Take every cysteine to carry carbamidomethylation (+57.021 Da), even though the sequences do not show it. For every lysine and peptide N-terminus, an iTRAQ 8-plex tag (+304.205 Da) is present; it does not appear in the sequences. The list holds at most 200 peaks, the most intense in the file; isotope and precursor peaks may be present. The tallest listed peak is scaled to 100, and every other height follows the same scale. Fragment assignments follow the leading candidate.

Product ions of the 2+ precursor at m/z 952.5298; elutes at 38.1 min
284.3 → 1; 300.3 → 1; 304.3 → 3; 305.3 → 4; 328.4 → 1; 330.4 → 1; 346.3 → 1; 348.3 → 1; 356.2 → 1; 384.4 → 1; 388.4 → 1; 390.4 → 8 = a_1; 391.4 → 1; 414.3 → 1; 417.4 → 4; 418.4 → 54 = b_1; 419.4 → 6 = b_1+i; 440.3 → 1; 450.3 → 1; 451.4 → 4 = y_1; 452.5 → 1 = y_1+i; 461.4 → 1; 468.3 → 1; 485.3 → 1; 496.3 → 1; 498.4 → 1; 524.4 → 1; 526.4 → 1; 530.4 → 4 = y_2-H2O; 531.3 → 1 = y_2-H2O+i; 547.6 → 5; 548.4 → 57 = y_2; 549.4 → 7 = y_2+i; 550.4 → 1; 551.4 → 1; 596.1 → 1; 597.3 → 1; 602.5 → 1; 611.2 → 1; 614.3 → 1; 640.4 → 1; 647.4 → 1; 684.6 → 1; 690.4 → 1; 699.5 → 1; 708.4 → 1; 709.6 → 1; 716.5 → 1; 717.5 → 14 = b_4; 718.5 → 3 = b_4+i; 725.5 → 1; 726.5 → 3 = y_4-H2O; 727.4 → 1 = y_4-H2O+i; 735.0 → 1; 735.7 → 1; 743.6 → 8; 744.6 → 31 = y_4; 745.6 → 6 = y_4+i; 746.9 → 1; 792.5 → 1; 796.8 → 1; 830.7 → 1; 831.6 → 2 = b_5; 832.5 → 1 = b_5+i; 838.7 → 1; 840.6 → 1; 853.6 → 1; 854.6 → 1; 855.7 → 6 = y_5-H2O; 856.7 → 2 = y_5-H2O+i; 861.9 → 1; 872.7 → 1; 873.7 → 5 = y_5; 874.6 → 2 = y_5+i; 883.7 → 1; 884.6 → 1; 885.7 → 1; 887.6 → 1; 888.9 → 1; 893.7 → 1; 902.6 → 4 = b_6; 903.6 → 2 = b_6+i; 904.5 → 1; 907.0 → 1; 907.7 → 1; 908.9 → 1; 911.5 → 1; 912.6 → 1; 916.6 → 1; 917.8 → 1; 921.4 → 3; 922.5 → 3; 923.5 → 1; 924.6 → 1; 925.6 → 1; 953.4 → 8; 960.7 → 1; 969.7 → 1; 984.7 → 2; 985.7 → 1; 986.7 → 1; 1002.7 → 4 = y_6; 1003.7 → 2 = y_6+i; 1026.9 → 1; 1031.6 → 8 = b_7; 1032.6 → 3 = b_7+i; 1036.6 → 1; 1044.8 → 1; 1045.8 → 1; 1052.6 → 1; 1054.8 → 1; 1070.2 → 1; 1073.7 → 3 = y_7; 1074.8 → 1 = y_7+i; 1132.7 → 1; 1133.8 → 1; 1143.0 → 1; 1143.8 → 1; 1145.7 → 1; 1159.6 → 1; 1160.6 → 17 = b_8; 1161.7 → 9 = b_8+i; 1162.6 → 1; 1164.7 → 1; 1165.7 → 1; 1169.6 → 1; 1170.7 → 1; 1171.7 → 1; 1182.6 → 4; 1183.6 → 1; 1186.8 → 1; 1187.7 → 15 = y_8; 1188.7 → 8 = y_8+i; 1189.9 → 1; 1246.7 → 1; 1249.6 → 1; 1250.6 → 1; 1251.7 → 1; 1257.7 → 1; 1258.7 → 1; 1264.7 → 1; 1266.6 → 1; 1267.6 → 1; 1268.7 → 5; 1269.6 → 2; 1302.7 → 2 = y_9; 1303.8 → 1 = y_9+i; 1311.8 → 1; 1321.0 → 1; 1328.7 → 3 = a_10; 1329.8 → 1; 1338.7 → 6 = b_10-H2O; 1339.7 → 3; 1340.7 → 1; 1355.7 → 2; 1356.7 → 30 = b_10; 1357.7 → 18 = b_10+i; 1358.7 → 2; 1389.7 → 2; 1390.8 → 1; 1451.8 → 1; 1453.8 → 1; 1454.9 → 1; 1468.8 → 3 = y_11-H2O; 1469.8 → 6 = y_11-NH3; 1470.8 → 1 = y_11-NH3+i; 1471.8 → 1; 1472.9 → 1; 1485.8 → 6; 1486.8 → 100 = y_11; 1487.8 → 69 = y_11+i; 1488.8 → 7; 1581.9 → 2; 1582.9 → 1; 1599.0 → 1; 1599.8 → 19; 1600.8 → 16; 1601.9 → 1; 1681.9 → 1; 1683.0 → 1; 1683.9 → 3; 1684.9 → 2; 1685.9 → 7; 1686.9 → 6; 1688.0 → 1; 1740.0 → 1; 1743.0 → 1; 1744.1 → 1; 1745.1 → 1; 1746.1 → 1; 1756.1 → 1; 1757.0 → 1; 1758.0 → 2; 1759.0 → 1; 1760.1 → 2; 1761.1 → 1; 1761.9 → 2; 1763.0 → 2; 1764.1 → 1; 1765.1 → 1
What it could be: {"IPSDNAEEPVPK": 0.99}
PTMs: only the fixed ones
Calculated monoisotopic mass: 1903.0512 Da
Mass error: -3.2 ppm
Explained intensity: 70%
Backbone bonds with an ion: 9 of 11
From protein: Activity-dependent neuroprotector homeobox protein (Adnp, Q9JKL8)
Location: 903-914

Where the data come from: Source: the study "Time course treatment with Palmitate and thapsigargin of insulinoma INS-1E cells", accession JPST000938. Organism of origin: Rattus rattus. Conditions of this sample: material: INS-1E insulinoma cells; strain: INS-1E. Enzymatic digestion was performed using trypsin. Instrument: LTQ Orbitrap Velos, CID. The fragment scans are low resolution (about ±0.5 m/z).